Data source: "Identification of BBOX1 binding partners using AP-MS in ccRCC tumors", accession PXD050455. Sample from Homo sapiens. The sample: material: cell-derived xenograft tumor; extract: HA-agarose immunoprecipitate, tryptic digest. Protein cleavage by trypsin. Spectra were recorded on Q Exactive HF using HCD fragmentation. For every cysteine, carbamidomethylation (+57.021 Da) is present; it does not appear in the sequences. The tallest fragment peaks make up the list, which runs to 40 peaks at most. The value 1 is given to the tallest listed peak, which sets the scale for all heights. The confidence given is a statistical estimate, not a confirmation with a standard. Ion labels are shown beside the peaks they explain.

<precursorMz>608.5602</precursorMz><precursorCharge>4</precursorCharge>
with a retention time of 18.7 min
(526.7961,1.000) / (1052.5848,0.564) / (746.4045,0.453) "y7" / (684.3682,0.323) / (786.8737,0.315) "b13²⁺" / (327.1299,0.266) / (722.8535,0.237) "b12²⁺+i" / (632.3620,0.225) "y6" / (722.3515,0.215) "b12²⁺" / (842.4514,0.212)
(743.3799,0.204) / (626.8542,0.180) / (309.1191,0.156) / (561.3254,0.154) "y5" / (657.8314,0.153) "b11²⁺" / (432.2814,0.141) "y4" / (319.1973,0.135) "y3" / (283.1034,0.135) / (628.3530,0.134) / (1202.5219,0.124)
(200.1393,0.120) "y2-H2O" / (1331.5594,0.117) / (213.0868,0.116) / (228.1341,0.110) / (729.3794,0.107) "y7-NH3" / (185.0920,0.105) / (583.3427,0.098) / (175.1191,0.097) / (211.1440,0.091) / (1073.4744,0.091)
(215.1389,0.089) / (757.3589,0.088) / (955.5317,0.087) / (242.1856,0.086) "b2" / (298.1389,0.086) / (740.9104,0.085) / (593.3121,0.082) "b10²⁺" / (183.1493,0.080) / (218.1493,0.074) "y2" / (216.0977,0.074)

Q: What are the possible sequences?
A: IKEVTERAEEEEEINAELTAK, probability 0.99

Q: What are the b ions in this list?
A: b2, b10, b11, b12 and b13.

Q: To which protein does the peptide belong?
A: Myosin-8 (MYH8, P13535), residues 922 to 942.

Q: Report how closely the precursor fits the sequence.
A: Calculated m/z: 608.5604; error: -0.4 ppm.

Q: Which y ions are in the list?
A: y2, y3, y4, y5, y6 and y7.